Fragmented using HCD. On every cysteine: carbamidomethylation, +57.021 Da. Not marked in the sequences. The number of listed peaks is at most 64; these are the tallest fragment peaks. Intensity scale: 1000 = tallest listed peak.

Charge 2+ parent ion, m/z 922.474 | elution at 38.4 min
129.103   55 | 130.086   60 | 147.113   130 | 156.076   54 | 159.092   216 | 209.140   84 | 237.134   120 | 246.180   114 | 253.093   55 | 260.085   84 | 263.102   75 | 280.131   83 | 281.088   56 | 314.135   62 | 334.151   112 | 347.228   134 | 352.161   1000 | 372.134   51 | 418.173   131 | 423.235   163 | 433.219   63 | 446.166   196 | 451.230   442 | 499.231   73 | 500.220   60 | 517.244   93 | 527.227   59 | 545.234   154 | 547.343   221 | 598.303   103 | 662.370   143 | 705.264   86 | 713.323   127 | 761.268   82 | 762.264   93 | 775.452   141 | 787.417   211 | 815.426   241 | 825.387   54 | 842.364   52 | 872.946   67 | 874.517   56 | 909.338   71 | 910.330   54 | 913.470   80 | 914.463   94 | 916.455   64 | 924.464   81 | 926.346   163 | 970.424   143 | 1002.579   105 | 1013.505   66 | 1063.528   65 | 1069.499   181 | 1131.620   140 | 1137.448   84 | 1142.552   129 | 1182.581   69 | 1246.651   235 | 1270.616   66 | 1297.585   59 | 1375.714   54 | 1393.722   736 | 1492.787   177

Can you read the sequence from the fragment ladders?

For the precursor at m/z 922.474 in charge state 2+, the neutral mass is 1842.933 Da.

Stepping through the y ions from the C-terminus, beginning from water plus a proton (19.018):
y1 147.113: +128.095 = K
y2 246.180: +99.067 = V
y3 347.228: +101.048 = T
y5 547.343: +200.115 = a gap consistent with L/I + S, or T + V
y6 662.370: +115.027 = D
y7 775.452: +113.082 = L/I
y8 874.517: +99.065 = V
y9 1002.579: +128.062 = Q
y10 1131.620: +129.041 = E
y11 1246.651: +115.031 = D
y12 1393.722: +147.071 = F
y13 1492.787: +99.065 = V
From the final y ion to the whole peptide (MH+): 351.15 = a stretch of undetermined residues

The b-ion series, read from the N-terminus, with a start of 1.007 (one proton):
b ion 352.161: +351.154 = a stretch of undetermined residues
b ion 451.230: +99.069 = V
b ion 598.303: +147.073 = F
b ion 713.323: +115.020 = D
b ion 842.364: +129.041 = E
b ion 970.424: +128.060 = Q
b ion 1069.499: +99.075 = V
b ion 1182.581: +113.082 = L/I

Partial sequence: <gap 351.154>VFDEQVLD<gap 200.115>TVK. Leu and Ile weigh the same, so both are written L.

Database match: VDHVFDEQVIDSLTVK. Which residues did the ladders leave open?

351.154 Da is VDH, whose residues add up to 351.154.
200.115 Da is SL, whose residues add up to 200.116.
Whole peptide: calculated 1842.936 Da, measured 1842.933.

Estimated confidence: 99%
What each peak is: 129.103: y1-H2O, 130.086: y1-NH3, 147.113: y1, 209.140: int(HV-CO), 237.134: int(HV), 246.180: y2, 253.093: int(DH), 263.102: int(FD), 334.151: b3-H2O, 347.228: y3, 352.161: b3, 423.235: a4, 433.219: b4-H2O, 451.230: b4, 499.231: int(DHVF), 547.343: y5, 598.303: b5, 662.370: y6, 713.323: b6, 775.452: y7, 815.426: y14²⁺, 842.364: b7, 872.946: y15²⁺, 874.517: y8, 913.470: prec-H2O²⁺, 970.424: b8, 1002.579: y9, 1069.499: b9, 1131.620: y10, 1182.581: b10, 1246.651: y11, 1375.714: y12-H2O, 1393.722: y12, 1492.787: y13